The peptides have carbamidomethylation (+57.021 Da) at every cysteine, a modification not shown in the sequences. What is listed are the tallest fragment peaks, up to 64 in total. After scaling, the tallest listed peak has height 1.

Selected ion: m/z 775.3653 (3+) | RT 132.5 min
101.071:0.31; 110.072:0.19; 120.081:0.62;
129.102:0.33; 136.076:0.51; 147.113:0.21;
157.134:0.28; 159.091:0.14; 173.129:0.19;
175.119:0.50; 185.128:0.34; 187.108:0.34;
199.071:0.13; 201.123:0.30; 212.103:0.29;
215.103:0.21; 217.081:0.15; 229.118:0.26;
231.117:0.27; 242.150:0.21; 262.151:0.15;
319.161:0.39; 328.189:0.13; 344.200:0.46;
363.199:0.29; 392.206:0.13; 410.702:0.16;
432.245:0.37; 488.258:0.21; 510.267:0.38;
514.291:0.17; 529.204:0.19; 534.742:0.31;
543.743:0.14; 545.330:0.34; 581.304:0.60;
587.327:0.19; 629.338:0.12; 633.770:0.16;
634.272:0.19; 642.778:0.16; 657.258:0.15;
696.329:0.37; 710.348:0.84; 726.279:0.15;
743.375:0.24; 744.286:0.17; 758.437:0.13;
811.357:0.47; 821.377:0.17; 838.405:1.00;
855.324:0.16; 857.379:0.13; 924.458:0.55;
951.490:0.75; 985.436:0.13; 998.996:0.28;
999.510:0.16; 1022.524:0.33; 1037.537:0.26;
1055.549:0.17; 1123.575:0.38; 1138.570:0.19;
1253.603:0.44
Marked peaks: {"175.119": "y1 +R", "262.151": "y2 +S", "363.199": "y3 +T", "510.267": "y4 +F", "581.304": "y5 +A", "710.348": "y6 +E", "838.405": "y7 +Q", "951.490": "y8 +L", "1022.524": "y9 +A", "1123.575": "y10 +T", "217.081": "b2 +ES", "821.377": "y7-NH3", "410.702": "y7-H2O^2", "199.071": "b2-H2O", "855.324": "b7-H2O", "642.778": "b11-H2O^2", "157.134": "internal-AL-CO", "173.129": "internal-SL-CO", "185.128": "internal-AL", "201.123": "internal-SL", "242.150": "internal-LQ", "529.204": "internal-PYDH(+15.99)", "101.071": "imm Q", "110.072": "imm H", "120.081": "imm F", "136.076": "imm Y"}
Candidate peptides:
1. ESPYDH(+15.99)QSLQTALQEAFTSR (about even)
2. ESP(+15.99)YDHQSLQTALQEAFTSR (less likely)
The peaks do not settle the modification site.

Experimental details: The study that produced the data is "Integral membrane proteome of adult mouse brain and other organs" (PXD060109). The sample was taken from Mus musculus. Label-free quantitative proteomics of integral membrane fractions from brain and other organs of adult wild-type mice, used to compare the abundance of calcium transport systems (PMCA, NCX, SERCA) across tissues. There is one run per tissue. Sample conditions: genotype: wild type; material: intestine; extract: integral membrane fraction (carbonate-extracted); time: adult. Peptides were produced with trypsin as the protease.